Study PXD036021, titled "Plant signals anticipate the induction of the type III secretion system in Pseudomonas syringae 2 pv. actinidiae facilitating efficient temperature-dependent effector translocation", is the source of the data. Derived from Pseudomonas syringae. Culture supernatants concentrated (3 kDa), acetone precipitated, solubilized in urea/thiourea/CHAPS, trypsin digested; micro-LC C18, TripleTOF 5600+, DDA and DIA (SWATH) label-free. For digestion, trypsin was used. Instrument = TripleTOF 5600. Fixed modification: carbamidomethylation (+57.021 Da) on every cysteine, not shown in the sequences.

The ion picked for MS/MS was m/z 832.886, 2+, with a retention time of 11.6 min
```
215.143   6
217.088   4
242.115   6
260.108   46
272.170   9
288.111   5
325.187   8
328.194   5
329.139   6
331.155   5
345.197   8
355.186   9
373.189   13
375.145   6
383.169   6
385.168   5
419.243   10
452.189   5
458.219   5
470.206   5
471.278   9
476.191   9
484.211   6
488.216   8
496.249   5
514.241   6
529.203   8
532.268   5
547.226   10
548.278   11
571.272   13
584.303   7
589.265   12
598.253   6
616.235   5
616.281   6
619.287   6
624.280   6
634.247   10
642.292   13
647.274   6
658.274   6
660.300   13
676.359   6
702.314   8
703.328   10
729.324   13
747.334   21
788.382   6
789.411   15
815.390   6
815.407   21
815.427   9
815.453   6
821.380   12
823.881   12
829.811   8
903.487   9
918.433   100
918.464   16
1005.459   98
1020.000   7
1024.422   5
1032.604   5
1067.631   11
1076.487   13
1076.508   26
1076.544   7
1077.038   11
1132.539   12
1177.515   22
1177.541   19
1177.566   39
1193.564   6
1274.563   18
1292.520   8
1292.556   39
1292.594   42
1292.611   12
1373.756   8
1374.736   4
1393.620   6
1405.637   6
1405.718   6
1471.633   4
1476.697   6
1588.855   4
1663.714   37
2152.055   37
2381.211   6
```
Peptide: GMAIDTASPSGEEFPR
Probability: 0.99
Modifications: none
Calculated mass: 1663.7512 Da
Share of listed intensity explained: 48%
Cleavages seen: 11 of 15
Species: Pseudomonas syringae
Precursor neutral mass: 1663.757 Da
Order taken from the database: G1-M2, S10-E12, P15-R16
Peak annotations: y2 272.17 | y3 419.24 | y4 548.28 | y7 821.38 | y8 918.43 | y9 1005.46 | y10 1076.51 | y11 1177.54 | y12 1292.59 | y13 1405.64 | y13++ 703.33 | y14 1476.70 | b3 260.11 | b4 373.19 | b5 488.22 | b6 589.27 | b7 660.30 | b8 747.33 | b14 1393.62 | y12-H2O 1274.56 | b4-H2O 355.19 | b5-H2O 470.21 | b7-H2O 642.29 | b8-H2O 729.32 | a4 345.20 | prec-H2O++ 823.88 | internal PSG 242.12